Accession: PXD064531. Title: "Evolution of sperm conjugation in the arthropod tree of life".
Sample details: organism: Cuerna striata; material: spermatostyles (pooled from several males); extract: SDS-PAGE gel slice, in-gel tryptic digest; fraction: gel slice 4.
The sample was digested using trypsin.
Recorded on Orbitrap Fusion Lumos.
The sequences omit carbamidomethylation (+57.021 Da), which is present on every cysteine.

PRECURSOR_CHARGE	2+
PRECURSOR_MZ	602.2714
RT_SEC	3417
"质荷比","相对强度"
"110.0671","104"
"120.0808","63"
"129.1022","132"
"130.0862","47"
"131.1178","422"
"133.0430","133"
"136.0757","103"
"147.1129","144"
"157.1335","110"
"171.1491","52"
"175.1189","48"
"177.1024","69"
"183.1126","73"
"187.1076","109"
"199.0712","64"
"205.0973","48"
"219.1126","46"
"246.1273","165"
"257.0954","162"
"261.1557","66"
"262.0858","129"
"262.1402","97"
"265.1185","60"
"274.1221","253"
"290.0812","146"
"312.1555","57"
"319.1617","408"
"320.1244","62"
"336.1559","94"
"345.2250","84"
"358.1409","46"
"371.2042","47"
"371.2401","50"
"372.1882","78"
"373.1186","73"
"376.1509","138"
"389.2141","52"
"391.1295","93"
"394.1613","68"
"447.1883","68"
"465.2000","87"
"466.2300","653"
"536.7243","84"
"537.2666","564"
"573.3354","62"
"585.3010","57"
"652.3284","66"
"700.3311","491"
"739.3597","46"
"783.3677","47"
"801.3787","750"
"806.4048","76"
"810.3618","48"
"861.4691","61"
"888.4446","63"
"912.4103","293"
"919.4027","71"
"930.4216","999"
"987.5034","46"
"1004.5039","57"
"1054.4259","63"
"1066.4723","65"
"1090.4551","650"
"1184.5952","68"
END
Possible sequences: {"LCETYAFGDK": 0.99}
Elemental formula: C53H78N12O18S
Theoretical neutral mass: 1202.5278 Da
Cleavages seen: 9 of 9
Protein match: Translationally-controlled tumor protein homolog (g.12100, A0A1B6F2F2)
Measured neutral mass: 1202.528 Da
Residues whose order the peaks leave open: none
Peak annotations:
ion	m/z
y1	147.1129
y2	262.1402
y3	319.1617
y4	466.2300
y5	537.2666
y6	700.3311
y7	801.3787
y8	930.4216
y9	1090.4551
b2	274.1221
y1-H2O	129.1022
y1-NH3	130.0862
y7-H2O	783.3677
y8-H2O	912.4103
y9-H2O^2	536.7243
a2	246.1273
int. FG-CO	177.1024
int. FG	205.0973
int. AF	219.1126
int. CE-CO	262.0858
int. TY	265.1185
int. CE	290.0812
int. FGD	320.1244
int. TYA	336.1559
int. CET-H2O	373.1186
int. ETY-H2O	376.1509
int. CET	391.1295
int. ETY	394.1613
int. ETYA	465.2000
Imm-F	120.0808
Imm-C(cam)	133.0430
Imm-Y	136.0757